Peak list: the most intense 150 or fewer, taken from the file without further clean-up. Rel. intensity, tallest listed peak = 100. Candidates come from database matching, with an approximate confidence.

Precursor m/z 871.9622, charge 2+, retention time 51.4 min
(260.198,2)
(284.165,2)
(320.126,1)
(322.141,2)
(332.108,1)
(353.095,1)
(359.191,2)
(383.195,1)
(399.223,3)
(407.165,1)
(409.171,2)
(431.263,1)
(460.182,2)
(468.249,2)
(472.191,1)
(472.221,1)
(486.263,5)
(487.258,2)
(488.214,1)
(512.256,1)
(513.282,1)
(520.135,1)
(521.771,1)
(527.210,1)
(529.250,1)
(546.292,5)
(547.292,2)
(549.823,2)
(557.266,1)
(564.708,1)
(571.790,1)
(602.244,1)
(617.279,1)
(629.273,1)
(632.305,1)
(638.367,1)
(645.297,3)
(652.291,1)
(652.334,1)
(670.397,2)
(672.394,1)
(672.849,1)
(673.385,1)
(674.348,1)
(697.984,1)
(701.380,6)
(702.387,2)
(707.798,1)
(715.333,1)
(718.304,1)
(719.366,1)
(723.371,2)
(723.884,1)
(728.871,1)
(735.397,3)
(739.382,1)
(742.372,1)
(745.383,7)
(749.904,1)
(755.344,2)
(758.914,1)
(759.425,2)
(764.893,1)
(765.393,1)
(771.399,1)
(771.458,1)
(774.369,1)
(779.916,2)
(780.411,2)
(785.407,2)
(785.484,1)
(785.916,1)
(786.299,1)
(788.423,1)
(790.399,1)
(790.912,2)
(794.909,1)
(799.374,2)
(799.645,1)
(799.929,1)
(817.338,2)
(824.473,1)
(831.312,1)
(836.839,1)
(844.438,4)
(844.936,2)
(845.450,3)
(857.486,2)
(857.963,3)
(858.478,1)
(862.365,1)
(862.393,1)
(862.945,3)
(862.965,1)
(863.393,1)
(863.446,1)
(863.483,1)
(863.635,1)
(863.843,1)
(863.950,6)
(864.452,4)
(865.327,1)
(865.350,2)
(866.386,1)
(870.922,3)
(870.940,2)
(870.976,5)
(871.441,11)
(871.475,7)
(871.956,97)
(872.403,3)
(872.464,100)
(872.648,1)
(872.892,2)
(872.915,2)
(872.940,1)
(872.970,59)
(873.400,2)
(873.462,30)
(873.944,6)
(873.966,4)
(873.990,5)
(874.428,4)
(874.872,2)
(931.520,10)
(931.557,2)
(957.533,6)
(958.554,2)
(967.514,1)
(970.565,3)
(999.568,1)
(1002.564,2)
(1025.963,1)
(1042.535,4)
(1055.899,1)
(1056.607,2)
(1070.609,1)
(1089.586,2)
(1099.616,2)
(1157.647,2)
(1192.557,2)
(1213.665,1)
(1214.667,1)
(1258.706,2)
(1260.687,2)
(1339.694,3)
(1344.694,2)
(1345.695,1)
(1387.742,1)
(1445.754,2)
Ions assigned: 260.198 = y2 +LK | 701.380 = y6 | 857.486 = y7 +R | 970.565 = y8 +I | 549.823 = y9²⁺ +Q | 1213.665 = y10 +D | 1344.694 = y11 +M | 672.849 = y11²⁺ | 1445.754 = y12 +T | 723.371 = y12²⁺ | 779.916 = y13²⁺ +L | 399.223 = b4 | 645.297 = b6 +MD | 1042.535 = b9 +QIR | 521.771 = b9²⁺ | 742.372 = b13²⁺ | 771.399 = y13-NH3²⁺ | 512.256 = b5-H2O | 755.344 = b7-H2O | 790.399 = b14-NH3²⁺ | 862.945 = prec-H2O²⁺ | 871.956 = prec²⁺ | 488.214 = int. MDQI | 513.282 = int. DQIR | 702.387 = y6 iso1 | 780.411 = y13²⁺ iso1 | 863.446 = prec-H2O²⁺ iso1 | 872.464 = prec²⁺ iso1 | 1214.667 = y10 iso1 | 1345.695 = y11 iso1
Rank 1: SPLTMDQIRPNTELK
Match probability: 99%
Alternative assignments: none found
PTMs: none | Molecular formula: C74H127N21O25S | Calculated mass: 1741.9033 Da | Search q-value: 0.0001 | Protein's organism: Homo sapiens | Order taken from the database: S1-P2, P10-E13, L14-K15

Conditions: The analysed material came from Homo sapiens. Sample details: material: cerebral cortex; clinical group: Alzheimer disease; extract: sarkosyl-insoluble fraction. enzyme=trypsin. Tandem mass spectra were obtained on timsTOF Pro.